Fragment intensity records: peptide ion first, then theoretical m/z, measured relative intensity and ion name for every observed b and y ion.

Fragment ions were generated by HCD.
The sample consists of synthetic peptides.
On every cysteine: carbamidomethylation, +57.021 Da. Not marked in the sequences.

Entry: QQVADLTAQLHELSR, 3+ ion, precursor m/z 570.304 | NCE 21
257.1244, 8 <b2>
477.2618, 12 <y8 2+>
527.7856, 36 <y9 2+>
584.3276, 40 <y10 2+>
641.3365, 4 <y5>
641.8411, 68 <y11 2+>
677.3597, 100 <y12 2+>
726.8939, 48 <y13 2+>

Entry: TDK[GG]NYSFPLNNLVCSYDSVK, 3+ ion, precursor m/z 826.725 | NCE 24
147.1128, 5 <y1>
217.0819, 3 <b2>
333.2133, 6 <y3>
429.6867, 5 <y7 2+>
448.2402, 5 <y4>
459.2198, 7 <b3>
479.2209, 7 <y8 2+>
534.2433, 8 <b8 2+>
535.7630, 2 <y9 2+>
573.2627, 5 <b4>
592.7844, 2 <y10 2+>
611.3035, 6 <y5>
647.8068, 3 <b10 2+>
649.8059, 5 <y11 2+>
698.3356, 19 <y6>
704.8282, 26 <b11 2+>
736.3260, 15 <b5>
754.8743, 65 <y13 2+>
761.3702, 30 <b12 2+>
810.9045, 3 <b13 2+>
823.3581, 10 <b6>
828.4085, 13 <y14 2+>
858.3662, 100 <y7>
871.9246, 3 <y15 2+>
957.4346, 99 <y8>
970.4265, 52 <b7>
1070.5187, 18 <y9>
1131.5466, 4 <y18 2+>
1180.5634, 11 <b9>
1184.5616, 17 <y10>
1294.6062, 3 <b10>
1298.6045, 18 <y11>
1408.6492, 3 <b11>
1411.6886, 3 <y12>
1508.7413, 5 <y13>
1521.7333, 2 <b12>

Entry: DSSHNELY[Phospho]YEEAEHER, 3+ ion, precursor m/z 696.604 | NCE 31
175.1190, 24 <y1>
203.0663, 3 <b2>
221.1139, 17 <y3 2+>
285.6352, 6 <y4 2+>
304.1616, 25 <y2>
321.1537, 29 <y5 2+>
385.6750, 20 <y6 2+>
427.1572, 16 <b4>
441.2205, 52 <y3>
450.1963, 16 <y7 2+>
513.6819, 36 <b8 2+>
531.7280, 18 <y8 2+>
541.2001, 19 <b5>
570.2631, 60 <y4>
641.3002, 96 <y5>
653.2428, 20 <y9 2+>
659.7348, 8 <b10 2+>
670.2427, 51 <b6>
709.7849, 11 <y10 2+>
724.2561, 3 <b11 2+>
770.3428, 100 <y6>
783.3268, 84 <b7>
824.2960, 3 <b13 2+>
831.3276, 19 <y12 2+>
899.3854, 71 <y7>
899.8571, 7 <y13 2+>
943.3730, 8 <y14 2+>
957.3467, 3 <b15 2+>
1026.3564, 98 <b8>
1062.4487, 44 <y8>
1189.4198, 24 <b9>
1305.4784, 13 <y9>
1318.4624, 18 <b10>

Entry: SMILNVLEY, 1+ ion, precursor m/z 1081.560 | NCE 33
182.0812, 2 <y1>
219.0798, 73 <b2>
311.1237, 3 <y2>
332.1638, 100 <b3>
424.2078, 5 <y3>
445.2479, 33 <b4>
523.2762, 1 <y4>
559.2908, 25 <b5>
658.3593, 62 <b6>
771.4433, 4 <b7>
900.4859, 2 <b8>

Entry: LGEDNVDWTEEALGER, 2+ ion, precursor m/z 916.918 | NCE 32
171.1128, 9 <b2>
175.1190, 13 <y1>
300.1554, 6 <b3>
304.1616, 3 <y2>
361.1830, 21 <y3>
415.1823, 11 <b4>
474.2671, 11 <y4>
529.2253, 7 <b5>
545.3042, 20 <y5>
628.2937, 10 <b6>
674.3468, 16 <y6>
743.3206, 5 <b7>
803.3893, 20 <y7>
904.4371, 48 <y8>
929.4000, 2 <b8>
1090.5164, 49 <y9>
1205.5433, 100 <y10>
1304.6117, 17 <y11>
1418.6547, 9 <y12>
1533.6816, 6 <y13>
1719.7456, 2 <y15>

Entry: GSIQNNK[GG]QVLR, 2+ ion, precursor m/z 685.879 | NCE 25
175.1190, 39 <y1>
258.1448, 12 <b3>
288.2030, 35 <y2>
386.2034, 10 <b4>
387.2714, 28 <y3>
493.2805, 4 <y7 2+>
515.3300, 38 <y4>
557.3098, 44 <y8 2+>
613.8518, 41 <y9 2+>
657.3679, 25 <y10 2+>
757.4679, 27 <y5>
856.4272, 13 <b7>
871.5108, 39 <y6>
984.4857, 10 <b8>
985.5538, 100 <y7>
1083.5542, 15 <b9>
1113.6123, 46 <y8>
1196.6382, 17 <b10>

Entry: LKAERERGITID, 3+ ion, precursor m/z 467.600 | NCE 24
134.0448, 40 <y1>
242.1863, 4 <b2>
247.1288, 5 <y2>
480.2671, 2 <y8 2+>
527.3118, 5 <b9 2+>
544.7884, 2 <y9 2+>
577.8356, 100 <b10 2+>
580.3069, 91 <y10 2+>
598.3671, 3 <b5>
634.3777, 72 <b11 2+>
644.3544, 39 <y11 2+>

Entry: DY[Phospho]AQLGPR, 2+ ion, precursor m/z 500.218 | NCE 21
175.1190, 2 <y1>
272.1717, 15 <y2>
329.1932, 100 <y3>
359.0639, 51 <b2>
430.1010, 22 <b3>
442.2773, 41 <y4>
442.7049, 2 <y7 2+>
558.1595, 35 <b4>
570.3358, 26 <y5>
641.3729, 58 <y6>
671.2437, 36 <b5>
728.2651, 5 <b6>

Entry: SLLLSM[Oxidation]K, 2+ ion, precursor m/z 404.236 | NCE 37
147.1128, 37 <y1>
201.1234, 93 <b2>
294.1482, 52 <y2>
314.2074, 23 <b3>
381.1802, 100 <y3>
494.2643, 46 <y4>
607.3484, 25 <y5>

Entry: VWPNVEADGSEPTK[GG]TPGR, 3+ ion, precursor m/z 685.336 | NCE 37
175.1190, 9 <y1>
232.1404, 2 <y2>
286.1550, 16 <b2>
329.1932, 36 <y3>
387.2169, 3 <y6 2+>
430.2408, 27 <y4>
435.7432, 34 <y7 2+>
672.3787, 17 <y5>
773.4265, 19 <y6>
870.4792, 100 <y7>
999.5218, 9 <y8>
1086.5538, 9 <y9>
1143.5753, 35 <y10>
1258.6022, 22 <y11>
1329.6393, 22 <y12>
1458.6819, 17 <y13>
1557.7504, 6 <y14>

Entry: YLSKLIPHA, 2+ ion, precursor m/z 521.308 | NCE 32
227.1139, 19 <y2>
277.1547, 21 <b2>
324.1666, 100 <y3>
339.7185, 4 <y6 2+>
364.1867, 4 <b3>
383.2345, 17 <y7 2+>
437.2507, 10 <y4>
439.7766, 13 <y8 2+>
476.7844, 8 <b8 2+>
492.2816, 3 <b4>
550.3348, 13 <y5>
605.3657, 9 <b5>
678.4297, 9 <y6>
718.4498, 14 <b6>
765.4617, 44 <y7>
815.5026, 9 <b7>
878.5458, 5 <y8>